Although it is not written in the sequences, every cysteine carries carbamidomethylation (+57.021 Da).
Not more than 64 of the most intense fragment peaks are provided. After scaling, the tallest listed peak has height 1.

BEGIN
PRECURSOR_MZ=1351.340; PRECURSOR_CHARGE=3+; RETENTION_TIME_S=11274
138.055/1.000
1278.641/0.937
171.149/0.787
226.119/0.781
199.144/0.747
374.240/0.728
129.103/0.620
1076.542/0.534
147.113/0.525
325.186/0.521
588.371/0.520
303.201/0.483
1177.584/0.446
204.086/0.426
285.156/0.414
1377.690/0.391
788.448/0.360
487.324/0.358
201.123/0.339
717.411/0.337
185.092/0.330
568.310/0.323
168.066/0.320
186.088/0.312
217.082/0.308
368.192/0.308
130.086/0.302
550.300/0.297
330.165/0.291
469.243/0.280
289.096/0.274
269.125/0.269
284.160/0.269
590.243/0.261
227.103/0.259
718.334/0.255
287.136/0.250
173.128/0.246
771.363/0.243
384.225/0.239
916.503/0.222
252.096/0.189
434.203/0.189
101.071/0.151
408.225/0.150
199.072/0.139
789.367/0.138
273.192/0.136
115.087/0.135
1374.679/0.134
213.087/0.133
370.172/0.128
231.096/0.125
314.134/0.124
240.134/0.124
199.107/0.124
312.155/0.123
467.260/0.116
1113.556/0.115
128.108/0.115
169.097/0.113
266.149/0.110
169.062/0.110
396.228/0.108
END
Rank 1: VVGQTTPESFEKAPQVTESIESSELVTTCQAETLAGVK isolated at M+1
Certainty: very likely, 85%
Other contenders: nothing close
Mods: only the fixed ones | Molecular formula: C173H284N44O65S | Calculated monoisotopic mass: 4049.9991 Da | Intensity explained: 73% | Bond coverage: 15 of 37 | Source protein: A-kinase anchor protein 12 (AKAP12, Q02952) | Residues: 1111-1148 | Protein's organism: Homo sapiens | Precursor neutral mass: 4050.998 Da (M+1 peak)
Explained peaks: Q immonium = 101.071, y(1)-H2O = 129.103, y(1)-NH3 = 130.086, y(1) = 147.113, int(AP) = 169.097, a(2) = 171.149, int(VT-CO) = 173.128, int(GQ) = 186.088, int(ES-H2O) = 199.072, int(TP) = 199.107, b(2) = 199.144, int(VT) = 201.123, int(TE-H2O) = 213.087, int(ES) = 217.082, int(PQ) = 226.119, int(PE) = 227.103, int(TE) = 231.096, int(GQT-H2O) = 269.125, int(VGQ) = 285.156, int(GQT) = 287.136, int(CQ) = 289.096, y(3) = 303.201, int(VTE-H2O) = 312.155, int(PES) = 314.134, int(PQV) = 325.186, int(VTE) = 330.165, y(4) = 374.240, b(4) = 384.225, b(5)-H2O = 467.260, y(5) = 487.324, b(6)-H2O = 568.310, y(6) = 588.371, int(PESFE) = 590.243, y(7) = 717.411, y(8) = 788.448, y(9) = 916.503, y(10) = 1076.542, y(11) = 1177.584, y(12) = 1278.641, b(13) = 1374.679, y(13) = 1377.690

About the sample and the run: In terms of species, the sample is from Homo sapiens. The sample was digested using trypsin. The method of fragmentation was HCD.